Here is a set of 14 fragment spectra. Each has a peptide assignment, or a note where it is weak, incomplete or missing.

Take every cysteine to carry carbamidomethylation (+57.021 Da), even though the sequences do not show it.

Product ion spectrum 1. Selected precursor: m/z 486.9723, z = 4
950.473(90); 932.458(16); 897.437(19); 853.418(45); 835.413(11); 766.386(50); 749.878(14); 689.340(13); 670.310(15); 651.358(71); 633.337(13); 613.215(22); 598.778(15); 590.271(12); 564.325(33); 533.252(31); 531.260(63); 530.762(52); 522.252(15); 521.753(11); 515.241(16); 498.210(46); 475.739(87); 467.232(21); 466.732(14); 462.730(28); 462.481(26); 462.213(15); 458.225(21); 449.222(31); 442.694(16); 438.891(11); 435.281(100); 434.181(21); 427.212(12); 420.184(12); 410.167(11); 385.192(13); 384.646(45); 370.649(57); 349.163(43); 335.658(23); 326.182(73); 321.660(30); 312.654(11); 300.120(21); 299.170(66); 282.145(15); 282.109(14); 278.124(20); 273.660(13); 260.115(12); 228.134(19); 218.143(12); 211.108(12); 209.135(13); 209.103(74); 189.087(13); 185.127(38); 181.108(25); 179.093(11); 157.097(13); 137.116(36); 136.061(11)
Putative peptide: HAS[Phospho]APSHVQPSDSEK[Label:13C(6)15N(2)]NR[Label:13C(6)15N(4)]
Estimated confidence: highly likely
Runners-up: HASAPS[Phospho]HVQPSDSEK[Label:13C(6)15N(2)]NR[Label:13C(6)15N(4)] - less likely
Precursor error: -0.3 ppm
Bond coverage: 13 of 16
Assignments for the first candidate: 185.13 y1, 299.17 y2, 435.28 y3, 218.14 y3^2, 564.33 y4, 651.36 y5, 326.18 y5^2, 766.39 y6, 853.42 y7, 427.21 y7^2, 950.47 y8, 475.74 y8^2, 438.89 y11^3, 749.88 y13^2, 209.10 b2, 384.65 b7^2, 434.18 b8^2, 498.21 b9^2, 282.15 y2-NH3, 273.66 y4-H2O^2, 633.34 y5-H2O, 835.41 y7-H2O, 932.46 y8-H2O, 466.73 y8-H2O^2, 467.23 y8-NH3^2, 530.76 y9-H2O^2, 531.26 y9-NH3^2, 278.12 b3-H3PO4, 349.16 b4-H3PO4, 533.25 b6-H3PO4, 613.22 b6-H2O, 670.31 b7-H3PO4, 335.66 b7-H3PO4^2, 385.19 b8-H3PO4^2, 897.44 b9-H3PO4, 449.22 b9-H3PO4^2, 598.78 b12-H3PO4^2, 181.11 a2, 462.48 p-H3PO4^4, 228.13 internal VQ, 282.11 internal PSD-H2O, 300.12 internal PSD, 462.73 p-H3PO4^4 13C

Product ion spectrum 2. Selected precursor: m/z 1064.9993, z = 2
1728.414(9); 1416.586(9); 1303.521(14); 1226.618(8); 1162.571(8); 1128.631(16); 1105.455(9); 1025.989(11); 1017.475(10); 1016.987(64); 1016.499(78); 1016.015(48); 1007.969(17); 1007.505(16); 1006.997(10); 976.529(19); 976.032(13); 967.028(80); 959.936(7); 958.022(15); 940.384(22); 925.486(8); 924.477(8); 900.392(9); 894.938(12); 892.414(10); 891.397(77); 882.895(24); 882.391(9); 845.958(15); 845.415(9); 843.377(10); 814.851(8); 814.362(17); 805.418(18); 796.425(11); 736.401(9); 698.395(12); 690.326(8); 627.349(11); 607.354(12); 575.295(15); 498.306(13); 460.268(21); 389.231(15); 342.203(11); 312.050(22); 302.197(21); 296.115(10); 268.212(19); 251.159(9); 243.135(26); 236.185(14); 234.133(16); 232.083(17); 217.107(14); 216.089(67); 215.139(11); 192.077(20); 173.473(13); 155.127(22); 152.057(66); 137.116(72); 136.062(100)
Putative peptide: IEVK[Label:13C(6)15N(2)]EES[Phospho]PQS[Phospho]K[Label:13C(6)15N(2)]AETELK[Label:13C(6)15N(2)]
Estimated confidence: almost certain
Precursor error: +1.7 ppm
Bond coverage: 10 of 16
Assignments: 155.13 y1, 268.21 y2, 498.31 y4, 627.35 y5, 698.40 y6, 1226.62 y10, 243.14 b2, 342.20 b3, 607.35 b5, 736.40 b6, 137.12 y1-H2O, 1128.63 y10-H3PO4, 845.42 y14-H3PO4^2, 894.94 y15-H3PO4^2, 805.42 b7-H3PO4, 215.14 a2, 1016.02 p-H3PO4^2

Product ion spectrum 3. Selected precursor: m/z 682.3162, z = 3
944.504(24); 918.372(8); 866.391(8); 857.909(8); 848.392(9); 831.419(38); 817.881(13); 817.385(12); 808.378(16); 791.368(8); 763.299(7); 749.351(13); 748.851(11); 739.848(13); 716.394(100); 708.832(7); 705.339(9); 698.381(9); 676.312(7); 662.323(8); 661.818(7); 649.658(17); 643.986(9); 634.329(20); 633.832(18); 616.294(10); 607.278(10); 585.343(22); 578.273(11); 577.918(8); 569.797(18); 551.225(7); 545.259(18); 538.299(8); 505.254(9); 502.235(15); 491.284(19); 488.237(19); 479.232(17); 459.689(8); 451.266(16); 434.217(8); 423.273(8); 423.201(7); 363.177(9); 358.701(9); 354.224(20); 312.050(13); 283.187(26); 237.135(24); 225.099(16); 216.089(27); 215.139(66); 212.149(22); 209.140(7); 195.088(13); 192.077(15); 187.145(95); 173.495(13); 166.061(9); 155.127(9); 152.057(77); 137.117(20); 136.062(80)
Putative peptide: TLVHSSS[Phospho]DGHIDPQHAAGK[Label:13C(6)15N(2)]
Estimated confidence: more likely than not
Runners-up: TLVHSS[Phospho]SDGHIDPQHAAGK[Label:13C(6)15N(2)] - less likely
Assignments for the first candidate: 155.13 y1, 212.15 y2, 283.19 y3, 354.22 y4, 491.28 y5, 716.39 y7, 358.70 y7^2, 831.42 y8, 944.50 y9, 569.80 y11^2, 577.92 y16^3, 215.14 b2, 451.27 b4, 538.30 b5, 551.23 b10^2, 137.12 y1-H2O, 661.82 y13-H3PO4^2, 705.34 y14-H3PO4^2, 748.85 y15-H3PO4^2, 817.39 y16-H3PO4^2, 502.24 b10-H3PO4^2, 616.29 b12-H3PO4^2, 187.15 a2, 423.27 a4, 649.66 p-H3PO4^3, 676.31 p-H2O^3, 195.09 internal GH, 209.14 internal VH-CO, 225.10 internal HS, 237.14 internal VH, 363.18 internal PQH, 423.20 internal DGHI, 434.22 internal PQHA, 505.25 internal PQHAA, 662.32 y13-H3PO4^2 13C, 749.35 y15-H3PO4^2 13C, 817.88 y16-H3PO4^2 13C

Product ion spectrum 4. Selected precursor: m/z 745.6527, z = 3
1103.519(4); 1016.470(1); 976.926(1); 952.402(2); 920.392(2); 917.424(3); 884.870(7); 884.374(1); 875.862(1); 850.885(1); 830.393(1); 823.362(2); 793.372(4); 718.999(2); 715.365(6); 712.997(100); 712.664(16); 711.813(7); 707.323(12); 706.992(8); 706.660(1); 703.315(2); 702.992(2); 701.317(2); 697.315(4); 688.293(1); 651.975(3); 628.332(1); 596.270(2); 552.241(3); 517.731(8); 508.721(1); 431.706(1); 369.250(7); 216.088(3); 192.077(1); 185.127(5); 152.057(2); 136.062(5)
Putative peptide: NS[Phospho]SR[Label:13C(6)15N(4)]DSGR[Label:13C(6)15N(4)]GDSVSDSGSDALR[Label:13C(6)15N(4)]
Estimated confidence: about even
Runners-up: NSS[Phospho]R[Label:13C(6)15N(4)]DSGR[Label:13C(6)15N(4)]GDSVSDSGSDALR[Label:13C(6)15N(4)] - about even
Assignments for the first candidate: 185.13 y1, 369.25 y3, 628.33 y6, 715.37 y7, 830.39 y8, 917.42 y9, 1103.52 y11, 793.37 y16^2, 850.89 y17^2, 651.98 y19^3, 552.24 b5-H3PO4, 431.71 b8-H3PO4^2, 517.73 b10-H3PO4^2, 711.81 b14-H3PO4^2, 884.87 b18-H3PO4^2, 920.39 b19-H3PO4^2, 976.93 b20-H3PO4^2, 713.00 p-H3PO4^3

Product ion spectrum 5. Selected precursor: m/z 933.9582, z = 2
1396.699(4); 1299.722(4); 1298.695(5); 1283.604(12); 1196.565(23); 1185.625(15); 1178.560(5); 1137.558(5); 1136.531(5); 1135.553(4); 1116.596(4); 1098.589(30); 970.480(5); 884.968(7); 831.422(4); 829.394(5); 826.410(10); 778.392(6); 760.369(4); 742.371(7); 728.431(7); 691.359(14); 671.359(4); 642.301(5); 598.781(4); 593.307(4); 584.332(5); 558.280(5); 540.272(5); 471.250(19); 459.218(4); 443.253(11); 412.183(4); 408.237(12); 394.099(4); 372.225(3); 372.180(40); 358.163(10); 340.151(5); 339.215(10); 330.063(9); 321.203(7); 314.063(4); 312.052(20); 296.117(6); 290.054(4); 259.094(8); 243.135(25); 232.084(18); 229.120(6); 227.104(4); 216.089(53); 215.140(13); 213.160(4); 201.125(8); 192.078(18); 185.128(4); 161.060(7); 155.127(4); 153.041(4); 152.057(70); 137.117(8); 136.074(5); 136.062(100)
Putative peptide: IEEVLSPEGSPSK[Label:13C(6)15N(2)]S[Phospho]PSK[Label:13C(6)15N(2)]
Estimated confidence: highly likely
Runners-up: IEEVLSPEGSPS[Phospho]K[Label:13C(6)15N(2)]SPSK[Label:13C(6)15N(2)] - less likely
Precursor error: +1.3 ppm
Bond coverage: 9 of 16
Assignments for the first candidate: 155.13 y1, 339.22 y3, 826.41 y7, 970.48 y9, 1196.57 y11, 598.78 y11^2, 1283.60 y12, 1396.70 y13, 243.14 b2, 372.18 b3, 471.25 b4, 584.33 b5, 671.36 b6, 137.12 y1-H2O, 321.20 y3-H2O, 408.24 y4-H3PO4, 728.43 y7-H3PO4, 1098.59 y11-H3PO4, 1178.56 y11-H2O, 1185.63 y12-H3PO4, 593.31 y12-H3PO4^2, 1298.70 y13-H3PO4, 215.14 a2, 443.25 a4, 884.97 p-H3PO4^2, 340.15 internal EEV-H2O, 358.16 internal EEV

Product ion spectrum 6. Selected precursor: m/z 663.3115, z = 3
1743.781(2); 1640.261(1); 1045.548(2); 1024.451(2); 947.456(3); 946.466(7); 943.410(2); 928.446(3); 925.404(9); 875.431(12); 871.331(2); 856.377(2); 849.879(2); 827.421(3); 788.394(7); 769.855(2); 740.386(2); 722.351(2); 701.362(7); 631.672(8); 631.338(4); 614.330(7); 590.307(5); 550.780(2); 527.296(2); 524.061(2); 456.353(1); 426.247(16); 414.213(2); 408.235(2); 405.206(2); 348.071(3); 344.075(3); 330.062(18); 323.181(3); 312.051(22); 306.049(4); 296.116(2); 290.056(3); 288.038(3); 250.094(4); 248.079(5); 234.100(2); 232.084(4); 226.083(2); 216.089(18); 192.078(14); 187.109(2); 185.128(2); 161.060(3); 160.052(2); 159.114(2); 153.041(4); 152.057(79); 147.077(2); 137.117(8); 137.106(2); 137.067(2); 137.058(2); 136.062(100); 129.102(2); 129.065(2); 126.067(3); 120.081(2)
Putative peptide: K[Label:13C(6)15N(2)]DAPTS[Phospho]PASVASSSSTPSSK[Label:13C(6)15N(2)]
Estimated confidence: highly likely
Runners-up: K[Label:13C(6)15N(2)]DAPT[Phospho]SPASVASSSSTPSSK[Label:13C(6)15N(2)] - less likely
Precursor error: +0.4 ppm
Bond coverage: 10 of 19
Assignments for the first candidate: 426.25 y4, 527.30 y5, 614.33 y6, 701.36 y7, 788.39 y8, 875.43 y9, 946.47 y10, 323.18 b3, 856.38 b8, 943.41 b9, 137.12 y1-H2O, 408.24 y4-H2O, 590.31 b6-H3PO4, 925.40 b9-H2O, 947.46 y10 13C

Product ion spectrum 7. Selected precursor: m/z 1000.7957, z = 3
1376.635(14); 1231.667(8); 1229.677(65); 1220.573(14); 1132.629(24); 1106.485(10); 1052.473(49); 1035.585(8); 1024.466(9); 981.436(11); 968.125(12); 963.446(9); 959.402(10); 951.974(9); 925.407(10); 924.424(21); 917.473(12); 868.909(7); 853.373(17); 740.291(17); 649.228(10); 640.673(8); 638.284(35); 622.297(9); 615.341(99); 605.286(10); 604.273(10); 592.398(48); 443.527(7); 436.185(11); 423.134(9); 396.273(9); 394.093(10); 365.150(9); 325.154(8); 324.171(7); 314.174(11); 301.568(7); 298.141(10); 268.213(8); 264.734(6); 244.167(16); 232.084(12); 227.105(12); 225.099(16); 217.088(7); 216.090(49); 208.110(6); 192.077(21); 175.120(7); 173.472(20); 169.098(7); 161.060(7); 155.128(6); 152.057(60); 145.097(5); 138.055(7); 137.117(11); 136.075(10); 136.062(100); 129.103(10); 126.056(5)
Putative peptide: SHVEDGDIAGAPASS[Phospho]PEAPPAEQDPVQLK[Label:13C(6)15N(2)]
Estimated confidence: more likely than not
Runners-up: SHVEDGDIAGAPAS[Phospho]SPEAPPAEQDPVQLK[Label:13C(6)15N(2)] - less likely
Assignments for the first candidate: 155.13 y1, 268.21 y2, 396.27 y3, 592.40 y5, 1035.59 y9, 1132.63 y10, 1229.68 y11, 615.34 y11^2, 225.10 b2, 324.17 b3, 227.11 b4^2, 740.29 b7, 853.37 b8, 924.42 b9, 981.44 b10, 1052.47 b11, 1220.57 b13, 137.12 y1-H2O, 1376.64 b15-H3PO4, 1024.47 a11, 169.10 internal AP, 298.14 internal PEA, 423.13 internal PASS[Phospho], 638.28 internal PPAEQD, 649.23 internal PASS[Phospho]PE

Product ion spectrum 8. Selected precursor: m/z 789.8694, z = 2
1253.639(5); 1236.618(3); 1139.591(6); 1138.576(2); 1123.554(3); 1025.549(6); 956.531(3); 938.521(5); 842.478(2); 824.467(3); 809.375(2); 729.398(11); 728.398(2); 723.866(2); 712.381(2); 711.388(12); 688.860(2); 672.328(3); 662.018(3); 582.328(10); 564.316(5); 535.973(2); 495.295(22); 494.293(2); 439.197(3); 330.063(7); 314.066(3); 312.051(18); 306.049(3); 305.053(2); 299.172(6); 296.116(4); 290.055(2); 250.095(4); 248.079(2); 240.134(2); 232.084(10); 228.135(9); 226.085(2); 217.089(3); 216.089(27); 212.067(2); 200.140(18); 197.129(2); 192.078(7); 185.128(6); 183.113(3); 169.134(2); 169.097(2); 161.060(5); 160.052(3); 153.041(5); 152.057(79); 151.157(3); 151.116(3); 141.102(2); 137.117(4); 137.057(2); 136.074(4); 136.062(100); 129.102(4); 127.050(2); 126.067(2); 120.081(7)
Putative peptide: NLNNS[Phospho]NLFSPVNR[Label:13C(6)15N(4)]
Estimated confidence: more likely than not
Runners-up: NLNNSNLFS[Phospho]PVNR[Label:13C(6)15N(4)] - less likely
Assignments for the first candidate: 185.13 y1, 299.17 y2, 495.30 y4, 582.33 y5, 729.40 y6, 842.48 y7, 956.53 y8, 1123.55 y9, 228.14 b2, 564.32 y5-H2O, 711.39 y6-H2O, 712.38 y6-NH3, 824.47 y7-H2O, 938.52 y8-H2O, 1025.55 y9-H3PO4, 1139.59 y10-H3PO4, 1253.64 y11-H3PO4, 723.87 y12-H2O^2, 439.20 b4-NH3, 200.14 a2, 120.08 imm F

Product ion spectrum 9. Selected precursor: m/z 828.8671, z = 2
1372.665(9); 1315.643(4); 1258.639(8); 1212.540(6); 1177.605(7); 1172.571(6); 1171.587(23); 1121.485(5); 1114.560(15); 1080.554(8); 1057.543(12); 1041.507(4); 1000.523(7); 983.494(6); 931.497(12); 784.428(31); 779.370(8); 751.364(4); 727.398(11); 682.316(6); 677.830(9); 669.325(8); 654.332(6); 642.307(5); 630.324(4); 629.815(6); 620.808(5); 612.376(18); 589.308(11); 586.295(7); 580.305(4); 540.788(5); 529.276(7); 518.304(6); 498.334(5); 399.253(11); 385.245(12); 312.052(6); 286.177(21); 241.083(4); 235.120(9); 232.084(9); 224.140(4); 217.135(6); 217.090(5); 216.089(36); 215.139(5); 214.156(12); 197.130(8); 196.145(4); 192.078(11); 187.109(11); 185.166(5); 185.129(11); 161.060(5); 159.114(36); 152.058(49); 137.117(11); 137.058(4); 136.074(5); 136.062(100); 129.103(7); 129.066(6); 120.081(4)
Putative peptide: SVGGSGGGS[Phospho]FGDNLVTR[Label:13C(6)15N(4)]
Estimated confidence: almost certain
Precursor error: +1.0 ppm
Bond coverage: 10 of 16
Assignments: 185.13 y1, 286.18 y2, 385.25 y3, 498.33 y4, 612.38 y5, 727.40 y6, 784.43 y7, 931.50 y8, 1212.54 y11, 187.11 b2, 1000.52 y9-H3PO4, 1057.54 y10-H3PO4, 529.28 y10-H3PO4^2, 1114.56 y11-H3PO4, 1171.59 y12-H3PO4, 586.30 y12-H3PO4^2, 629.82 y13-H3PO4^2, 1315.64 y14-H3PO4, 1372.67 y15-H3PO4, 159.11 a2, 120.08 imm F, 630.32 y13-H3PO4^2 13C

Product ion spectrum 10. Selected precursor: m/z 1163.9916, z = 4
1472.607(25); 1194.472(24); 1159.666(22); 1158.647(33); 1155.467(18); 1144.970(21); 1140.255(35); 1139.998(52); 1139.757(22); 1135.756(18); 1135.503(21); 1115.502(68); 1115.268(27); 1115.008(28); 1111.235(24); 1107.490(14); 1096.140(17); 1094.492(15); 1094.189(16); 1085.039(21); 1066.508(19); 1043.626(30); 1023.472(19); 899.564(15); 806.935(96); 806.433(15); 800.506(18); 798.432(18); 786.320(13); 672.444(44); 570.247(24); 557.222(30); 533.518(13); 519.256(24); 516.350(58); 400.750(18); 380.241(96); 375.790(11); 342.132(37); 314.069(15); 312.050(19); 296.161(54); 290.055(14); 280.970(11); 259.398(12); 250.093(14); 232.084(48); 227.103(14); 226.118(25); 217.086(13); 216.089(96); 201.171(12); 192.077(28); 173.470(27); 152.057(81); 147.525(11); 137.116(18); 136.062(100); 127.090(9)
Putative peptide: not identified

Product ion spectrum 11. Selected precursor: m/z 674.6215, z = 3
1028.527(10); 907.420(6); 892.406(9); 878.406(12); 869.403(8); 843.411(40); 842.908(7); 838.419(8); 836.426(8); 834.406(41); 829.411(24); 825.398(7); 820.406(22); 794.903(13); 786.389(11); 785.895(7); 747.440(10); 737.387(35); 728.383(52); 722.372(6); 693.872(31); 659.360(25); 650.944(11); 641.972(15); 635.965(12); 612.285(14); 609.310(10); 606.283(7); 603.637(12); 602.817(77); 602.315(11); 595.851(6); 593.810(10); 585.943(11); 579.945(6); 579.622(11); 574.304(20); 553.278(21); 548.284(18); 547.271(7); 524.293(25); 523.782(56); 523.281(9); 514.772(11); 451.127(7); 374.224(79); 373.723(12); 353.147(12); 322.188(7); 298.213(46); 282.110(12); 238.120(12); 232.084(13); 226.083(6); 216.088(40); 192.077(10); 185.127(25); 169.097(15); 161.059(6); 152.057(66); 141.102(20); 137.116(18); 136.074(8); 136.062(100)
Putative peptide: APS[Phospho]DSS[Phospho]LGTPSDGR[Label:13C(6)15N(4)]PELR[Label:13C(6)15N(4)]
Estimated confidence: highly likely
Precursor error: +1.0 ppm
Bond coverage: 10 of 17
Assignments: 185.13 y1, 298.21 y2, 747.44 y6, 374.22 y6^2, 523.78 y9^2, 574.30 y10^2, 602.82 y11^2, 659.36 y12^2, 650.94 y17^3, 169.10 b2, 451.13 b4, 1028.53 y9-H2O, 514.77 y9-H2O^2, 593.81 y11-H2O^2, 693.87 y13-H3PO4^2, 737.39 y14-H3PO4^2, 794.90 y15-H3PO4^2, 878.41 y16-H3PO4^2, 238.12 b3-H3PO4, 353.15 b4-H3PO4, 141.10 a2, 641.97 p-H3PO4^3

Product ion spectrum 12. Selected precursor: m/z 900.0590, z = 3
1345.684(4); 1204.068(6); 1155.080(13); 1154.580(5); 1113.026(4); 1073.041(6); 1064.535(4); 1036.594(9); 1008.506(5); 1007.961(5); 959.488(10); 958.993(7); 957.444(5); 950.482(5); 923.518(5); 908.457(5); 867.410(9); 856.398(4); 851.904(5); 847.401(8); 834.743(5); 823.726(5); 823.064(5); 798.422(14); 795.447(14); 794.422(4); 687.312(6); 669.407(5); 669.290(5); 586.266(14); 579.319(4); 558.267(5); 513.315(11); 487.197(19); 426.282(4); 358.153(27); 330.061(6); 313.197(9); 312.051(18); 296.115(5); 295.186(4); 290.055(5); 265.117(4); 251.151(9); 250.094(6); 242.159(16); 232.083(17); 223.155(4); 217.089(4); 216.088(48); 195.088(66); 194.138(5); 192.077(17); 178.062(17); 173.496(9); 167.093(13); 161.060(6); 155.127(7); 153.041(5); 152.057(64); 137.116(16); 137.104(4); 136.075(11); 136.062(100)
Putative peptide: GHYEVTGS[Phospho]DDETGK[Label:13C(6)15N(2)]LQGS[Phospho]GVSLASK[Label:13C(6)15N(2)]
Estimated confidence: more likely than not
Runners-up: GHYEVTGSDDET[Phospho]GK[Label:13C(6)15N(2)]LQGS[Phospho]GVSLASK[Label:13C(6)15N(2)] - less likely
Assignments for the first candidate: 155.13 y1, 242.16 y2, 313.20 y3, 426.28 y4, 513.32 y5, 669.41 y7, 195.09 b2, 358.15 b3, 487.20 b4, 586.27 b5, 687.31 b6, 137.12 y1-H2O, 295.19 y3-H2O, 795.45 y9-H3PO4, 923.52 y10-H3PO4, 1036.59 y11-H3PO4, 957.44 y19-H3PO4^2, 1007.96 y20-H3PO4^2, 167.09 a2, 558.27 a5, 867.41 p-H3PO4^3, 136.08 imm Y

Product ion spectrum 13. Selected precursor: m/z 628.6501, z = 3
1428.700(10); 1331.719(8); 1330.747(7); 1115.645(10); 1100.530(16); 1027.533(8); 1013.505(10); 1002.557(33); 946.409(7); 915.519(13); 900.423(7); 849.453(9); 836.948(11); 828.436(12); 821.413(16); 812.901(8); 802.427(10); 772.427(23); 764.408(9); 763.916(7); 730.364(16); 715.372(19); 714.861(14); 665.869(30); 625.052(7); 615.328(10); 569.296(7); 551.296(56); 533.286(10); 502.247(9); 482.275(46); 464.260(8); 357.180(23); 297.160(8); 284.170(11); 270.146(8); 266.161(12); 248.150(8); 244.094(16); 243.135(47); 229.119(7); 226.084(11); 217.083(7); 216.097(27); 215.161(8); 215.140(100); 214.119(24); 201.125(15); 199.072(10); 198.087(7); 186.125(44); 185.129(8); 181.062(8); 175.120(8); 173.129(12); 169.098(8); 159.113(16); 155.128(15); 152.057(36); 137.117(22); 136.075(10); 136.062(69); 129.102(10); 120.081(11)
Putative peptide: LENVSQLSLDK[Label:13C(6)15N(2)]S[Phospho]PTEK[Label:13C(6)15N(2)]
Estimated confidence: almost certain
Precursor error: +1.3 ppm
Bond coverage: 9 of 15
Assignments: 155.13 y1, 284.17 y2, 482.28 y4, 900.42 y7, 1013.51 y8, 1100.53 y9, 1428.70 y12, 714.86 y12^2, 764.41 y13^2, 821.41 y14^2, 243.14 b2, 357.18 b3, 137.12 y1-H2O, 266.16 y2-H2O, 464.26 y4-H2O, 551.30 y5-H3PO4, 802.43 y7-H3PO4, 915.52 y8-H3PO4, 1002.56 y9-H3PO4, 1115.65 y10-H3PO4, 1330.75 y12-H3PO4, 665.87 y12-H3PO4^2, 772.43 y14-H3PO4^2, 812.90 y14-NH3^2, 836.95 y15-H3PO4^2, 215.14 a2, 173.13 internal LS-CO, 186.13 internal NV-CO, 198.09 internal SQ-H2O, 201.13 internal LS, 214.12 internal NV, 216.10 internal SQ, 226.08 internal EN-H2O, 229.12 internal LD, 244.09 internal EN, 715.37 y12^2 13C

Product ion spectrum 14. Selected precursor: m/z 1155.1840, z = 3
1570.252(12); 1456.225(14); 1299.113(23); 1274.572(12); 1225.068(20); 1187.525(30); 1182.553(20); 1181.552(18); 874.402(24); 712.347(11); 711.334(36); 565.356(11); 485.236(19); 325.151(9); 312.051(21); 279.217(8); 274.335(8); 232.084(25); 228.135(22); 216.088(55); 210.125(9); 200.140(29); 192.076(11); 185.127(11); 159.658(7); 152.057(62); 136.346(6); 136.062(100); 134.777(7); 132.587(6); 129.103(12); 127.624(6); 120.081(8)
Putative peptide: unassigned

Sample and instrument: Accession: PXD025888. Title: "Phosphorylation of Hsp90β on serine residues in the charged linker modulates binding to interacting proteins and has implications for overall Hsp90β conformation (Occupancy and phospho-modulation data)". The sample was taken from Homo sapiens. Spectrometer: Orbitrap Fusion.